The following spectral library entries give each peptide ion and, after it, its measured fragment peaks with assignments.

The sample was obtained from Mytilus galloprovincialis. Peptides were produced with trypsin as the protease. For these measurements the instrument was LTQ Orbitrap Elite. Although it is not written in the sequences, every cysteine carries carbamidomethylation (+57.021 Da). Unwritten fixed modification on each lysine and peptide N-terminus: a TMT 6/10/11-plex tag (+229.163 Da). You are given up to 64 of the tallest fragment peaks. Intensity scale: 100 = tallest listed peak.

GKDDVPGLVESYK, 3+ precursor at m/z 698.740
110.071 7
136.076 4 imm. Y
155.081 8
176.160 3
188.160 2
201.124 2
230.171 37 whole tag
253.242 63
255.249 6
255.262 68
259.275 100
268.167 5 internal PGL
301.208 2
345.199 3
349.306 4
376.276 25 y1
437.757 4 b4++
470.598 2
513.335 9
539.338 9 y2
558.345 2
577.356 8
626.372 25 y3
681.405 3
717.377 15 y11-NH3++
737.399 3 y4-H2O
755.414 34 y4
766.958 2
802.518 3
820.463 3
834.137 2
854.483 24 y5
874.505 37 b4
929.192 3
945.579 5 a5
964.525 5
967.571 3 y6
969.537 3
973.573 15 b5
1024.589 8 y7
1083.590 3
1121.639 22 y8
1127.637 9 b7
1149.877 2
1211.622 3
1211.743 3
1212.729 4
1221.708 5
1225.491 3
1236.516 3
1241.731 4
1327.138 4
1335.742 3 y10
1411.110 3
1429.529 3
1451.795 3
1490.134 3
1768.931 3
1778.952 5
1779.928 6
1780.957 3
1877.511 5
1922.278 4
1972.014 3
How sure: very strong

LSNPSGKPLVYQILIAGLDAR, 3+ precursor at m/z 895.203
101.070 5 imm. Q
110.071 16
120.080 13
132.141 3
136.075 11 imm. Y
141.102 3
159.091 4
175.118 16 y1
188.159 6
201.122 3
211.143 4 internal PL
229.128 4 y2-NH3
230.169 78 whole tag
242.149 4 internal QI
246.155 64 y2
248.180 10
251.246 77
255.247 5
255.259 73
261.267 100
310.211 5 internal PLV
313.242 7
315.176 5
315.258 12 a1
330.267 3
343.252 14 b1
351.310 3
376.273 4
402.289 3 a2
430.285 9 b2
513.314 7
516.333 6 a3
531.284 4 y5
544.326 21 b3
571.844 5 b7++
602.323 11 y6
676.912 3 b9++
714.409 5 y13-NH3++
715.409 13 y7
726.445 4 b10++
785.430 4 b6
802.456 8
827.497 3
828.489 21 y8
941.576 14 y9
984.559 4
985.562 17
987.563 6
1069.633 16 y10
1071.624 3
1142.684 5 b7
1149.562 5
1232.699 37 y11
1234.689 4
1264.213 4
1297.750 3
1331.760 19 y12
1353.843 4
1444.828 7 y13
1541.897 89 y14
1586.895 3
1743.006 10 b12
1997.143 3
2529.437 7
How sure: very strong

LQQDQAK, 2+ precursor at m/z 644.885
101.071 1 imm. Q
173.149 2
175.156 2
186.153 2
188.160 9
230.170 71 whole tag
253.241 70
257.255 82
259.262 7
259.274 100
315.259 11 a1
343.254 13 b1
351.310 4
362.205 5
376.275 17 y1
390.200 7
443.316 2 a2
444.301 6
445.628 8
445.750 2
445.789 4
447.313 7 y2
471.312 11 b2
473.328 2
505.316 3
521.241 2
558.344 3 y3-NH3
571.375 3 a3
575.370 13 y3
577.875 2
599.368 3 b3
606.362 4
653.277 2
673.370 2 y4-NH3
690.397 7 y4
713.389 2
714.397 26 b4
731.422 2
768.389 2
772.358 2
801.425 2 y5-NH3
818.455 7 y5
842.454 8 b5
884.363 2
897.433 2
912.360 3
913.494 6 b6
928.502 1 y6-H2O
929.485 4 y6-NH3
931.498 4
946.516 9 y6
1050.537 2
1058.462 2
1059.593 6
1113.597 5
1115.613 5
1128.487 3
1129.505 8
1130.499 27
1130.629 11
1131.628 57
1132.507 4
1133.639 11
1288.758 14 p
How sure: very strong

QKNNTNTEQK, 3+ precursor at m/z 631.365
173.149 1
186.152 2
188.159 2
230.170 27 whole tag
253.241 73
255.248 6
257.255 100
259.261 5
259.273 26
261.268 30
330.232 2 a1
349.303 1
358.228 5 b1
376.275 8 y1
487.305 1 y2-NH3
504.334 9 y2
559.363 2
615.361 2 y3-H2O
633.376 8 y3
661.096 1
715.488 2 b2
734.423 8 y4
829.526 2 b3
831.956 2
839.557 1
848.468 8 y5
887.482 2
890.493 1
896.130 2
941.743 1
943.566 2 b4
949.514 5 y6
959.497 1
1001.530 2
1063.551 3 y7
1102.584 1
1158.648 2 b6
1160.565 2 y8-NH3
1166.845 2
1177.586 3 y8
1209.830 1
1231.607 2
1332.659 2
1362.684 3
1364.656 1
1379.713 2
1388.738 2 b8
1507.784 3
1547.777 2
1559.802 2
1560.785 9
1564.812 5
1566.792 4
1575.801 3
1576.813 3
1577.832 10
1578.819 10
1580.809 2
1581.845 6
1582.823 4
1583.845 11
1718.934 2
1735.945 9
1784.840 2
How sure: very strong

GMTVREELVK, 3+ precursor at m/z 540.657
102.055 6 imm. E
104.053 2 imm. M
110.071 5
188.160 3
219.153 3
230.170 29 whole tag
251.248 25
253.242 18
255.248 4
255.261 16
258.826 2
259.275 100
273.805 2
287.191 3 b1
288.133 2
324.769 3
349.764 2
361.212 2
376.276 17 y1
389.651 2
418.229 3 b2
453.858 2
456.927 2
475.345 15 y2
505.315 3
519.277 7 b3
534.974 2 p-NH3+++
543.969 2
559.699 2
573.347 2
580.323 2
588.426 5 y3
618.350 2 b4
692.408 3
717.471 7 y4
718.701 2
730.882 2
748.491 2
757.421 4 b5-NH3
796.534 3
805.059 2
816.579 3
846.509 6 y5
862.897 2
886.462 5 b6-NH3
920.525 4
921.525 7
922.526 13
925.530 5
961.436 3
1015.507 8 b7-NH3
1036.018 2
1036.136 3
1105.561 4
1166.999 3
1196.137 3
1233.667 4
1287.663 4
1288.679 6
1305.702 30
1416.657 3
1462.832 8
1525.002 3
1585.643 4
How sure: very strong